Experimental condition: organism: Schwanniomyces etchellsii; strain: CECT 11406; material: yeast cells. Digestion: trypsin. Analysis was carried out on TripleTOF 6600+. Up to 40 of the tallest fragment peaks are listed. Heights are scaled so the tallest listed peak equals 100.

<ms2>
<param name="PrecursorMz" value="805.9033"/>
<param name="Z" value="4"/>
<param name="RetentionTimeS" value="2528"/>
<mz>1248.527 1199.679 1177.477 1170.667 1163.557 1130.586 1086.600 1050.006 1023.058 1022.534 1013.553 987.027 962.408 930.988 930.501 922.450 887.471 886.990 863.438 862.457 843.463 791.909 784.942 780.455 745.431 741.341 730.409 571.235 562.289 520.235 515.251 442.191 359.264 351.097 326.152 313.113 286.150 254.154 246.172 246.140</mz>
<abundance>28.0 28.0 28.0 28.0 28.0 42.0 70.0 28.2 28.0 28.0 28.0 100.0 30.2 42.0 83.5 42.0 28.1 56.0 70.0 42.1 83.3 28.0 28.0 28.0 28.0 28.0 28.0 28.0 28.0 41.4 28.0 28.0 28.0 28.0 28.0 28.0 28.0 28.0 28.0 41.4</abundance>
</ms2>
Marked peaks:
359.264	y3 +IVK
1086.600	y10
1199.679	y11 +L
843.463	y15^2+
886.990	y16^2+ +S
930.501	y17^2+ +S
987.027	y18^2+ +L
1130.586	y21^2+ +SEA
515.251	b6
1177.477	b12
1248.527	b13 +A
784.942	y14-18^2+
1013.553	y19-18^2+
Suggested sequence: DGISAATEESSEALSSVQQMLADAQKDVIVK - fairly high, 90%
PTMs: none | Formula: C134H226N36O53S | Matched intensity: 42% | Backbone bonds with an ion: 10 of 30 | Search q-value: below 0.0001 | Stretches of unproven order: D1-A6, T7-S10, S11-E12, V17-M20, A22-V28, I29-K31